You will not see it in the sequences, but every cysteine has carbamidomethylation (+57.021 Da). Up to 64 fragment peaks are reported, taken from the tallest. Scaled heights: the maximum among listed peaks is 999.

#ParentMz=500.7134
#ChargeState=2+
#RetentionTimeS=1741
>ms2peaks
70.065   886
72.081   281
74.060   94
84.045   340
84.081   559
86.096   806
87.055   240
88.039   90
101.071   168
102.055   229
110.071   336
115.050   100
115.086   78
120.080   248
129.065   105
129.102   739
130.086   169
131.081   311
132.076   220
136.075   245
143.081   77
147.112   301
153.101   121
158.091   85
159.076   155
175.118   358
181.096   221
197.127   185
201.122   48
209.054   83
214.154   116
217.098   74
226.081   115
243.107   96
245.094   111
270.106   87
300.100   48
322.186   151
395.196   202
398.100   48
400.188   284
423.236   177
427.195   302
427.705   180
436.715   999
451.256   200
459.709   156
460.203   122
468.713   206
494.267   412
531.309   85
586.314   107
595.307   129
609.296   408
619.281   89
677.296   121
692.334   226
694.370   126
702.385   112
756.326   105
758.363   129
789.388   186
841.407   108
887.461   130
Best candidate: M[Oxidation]PM[Oxidation]DATFR (secure)
Chemical formula: C41H65N11O14S2
Calculated monoisotopic mass: 999.4154 Da
Measured neutral mass: 999.412 Da
Residues the ladder does not order: none
Explained peaks:
| m/z | ion |
|---|---|
| 70.065 | imm. P |
| 74.060 | imm. T |
| 88.039 | imm. D |
| 120.080 | imm. F |
| 158.091 | y1-NH3 |
| 175.118 | y1 |
| 181.096 | b2-CH4SO |
| 217.098 | a2 |
| 245.094 | b2 |
| 322.186 | y2 |
| 395.196 | y7-CH4SO^2 |
| 423.236 | y3 |
| 427.195 | y7^2 |
| 468.713 | parent-CH4SO^2 |
| 494.267 | y4 |
| 609.296 | y5 |
| 692.334 | y6-CH4SO |
| 756.326 | y6 |
| 789.388 | y7-CH4SO |

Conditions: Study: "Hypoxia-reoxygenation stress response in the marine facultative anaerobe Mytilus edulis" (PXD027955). The sample comes from Mytilus edulis. Conditions of this sample: material: digestive gland mitochondria; extract: phosphoprotein enrichment; treatment: normoxic control. The protease used was trypsin. Acquisition was done on Q Exactive.